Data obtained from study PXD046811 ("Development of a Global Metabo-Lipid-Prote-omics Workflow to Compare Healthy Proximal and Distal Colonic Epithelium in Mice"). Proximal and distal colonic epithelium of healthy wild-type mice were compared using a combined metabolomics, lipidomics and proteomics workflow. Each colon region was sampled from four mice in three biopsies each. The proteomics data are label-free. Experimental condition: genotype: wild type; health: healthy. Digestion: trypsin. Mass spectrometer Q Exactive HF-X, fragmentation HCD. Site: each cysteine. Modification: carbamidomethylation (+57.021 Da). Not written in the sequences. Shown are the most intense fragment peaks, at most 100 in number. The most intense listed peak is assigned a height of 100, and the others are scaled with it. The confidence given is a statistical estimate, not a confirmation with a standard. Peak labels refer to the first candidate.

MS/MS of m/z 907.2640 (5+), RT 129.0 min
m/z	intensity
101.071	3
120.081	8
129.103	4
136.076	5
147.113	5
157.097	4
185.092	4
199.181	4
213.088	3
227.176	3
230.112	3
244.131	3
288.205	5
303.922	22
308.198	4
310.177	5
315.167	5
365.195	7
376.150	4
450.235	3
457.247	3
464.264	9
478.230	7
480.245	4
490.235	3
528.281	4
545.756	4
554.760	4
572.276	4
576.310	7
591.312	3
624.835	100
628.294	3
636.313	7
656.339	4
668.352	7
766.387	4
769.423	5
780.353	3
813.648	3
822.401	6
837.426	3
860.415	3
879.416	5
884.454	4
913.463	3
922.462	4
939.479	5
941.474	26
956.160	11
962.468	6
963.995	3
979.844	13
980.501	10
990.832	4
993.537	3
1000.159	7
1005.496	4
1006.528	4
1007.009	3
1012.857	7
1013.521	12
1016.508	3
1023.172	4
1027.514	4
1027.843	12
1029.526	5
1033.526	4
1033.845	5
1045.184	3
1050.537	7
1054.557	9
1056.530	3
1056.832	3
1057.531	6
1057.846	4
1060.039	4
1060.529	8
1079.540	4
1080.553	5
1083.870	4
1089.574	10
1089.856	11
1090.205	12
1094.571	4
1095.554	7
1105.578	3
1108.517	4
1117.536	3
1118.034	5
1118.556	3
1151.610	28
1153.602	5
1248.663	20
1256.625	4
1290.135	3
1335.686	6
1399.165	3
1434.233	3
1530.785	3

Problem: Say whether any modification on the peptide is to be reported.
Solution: Negative.

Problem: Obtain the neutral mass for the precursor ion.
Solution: 4531.284 Da, i.e. (m/z − 1.00728) × 5.

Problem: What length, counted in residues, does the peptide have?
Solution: Number of residues: 40.

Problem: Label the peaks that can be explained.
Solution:
y1 147.113
y2 310.177
y3 457.247
y4 528.281
y5 656.339
y6 769.423
y7 884.454
y8 941.474
y9 1054.557
y10 1151.610
y10(2+) 576.310
y11 1248.663
y11(2+) 624.835
y12 1335.686
y12(2+) 668.352
y17(2+) 963.995
b3 365.195
b4 464.264
b6 636.313
b7 822.401
b8 879.416
b10 1108.517
b10(2+) 554.760
b11(2+) 628.294
b19(2+) 1060.039
b20(2+) 1117.536
b27(3+) 1033.526
b29(3+) 1095.554
y1-H2O 129.103
b10-H2O(2+) 545.756
VG internal 157.097
SP internal 185.092
LI-CO internal 199.181
PD internal 213.088
LI internal 227.176
TQ internal 230.112
DK internal 244.131
PPI internal 308.198
PDY internal 376.150
PPIGD internal 480.245
immonium Q 101.071
immonium F 120.081
immonium Y 136.076
b20(2+) iso1 1118.034

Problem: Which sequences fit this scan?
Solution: LNHVGDWGTQFGMLIAHLQDKFPDYLTVSPPIGDLQAFYK, probability 99%

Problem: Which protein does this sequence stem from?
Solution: Arginine--tRNA ligase, cytoplasmic (Rars1, Q9D0I9), residues 235 to 274.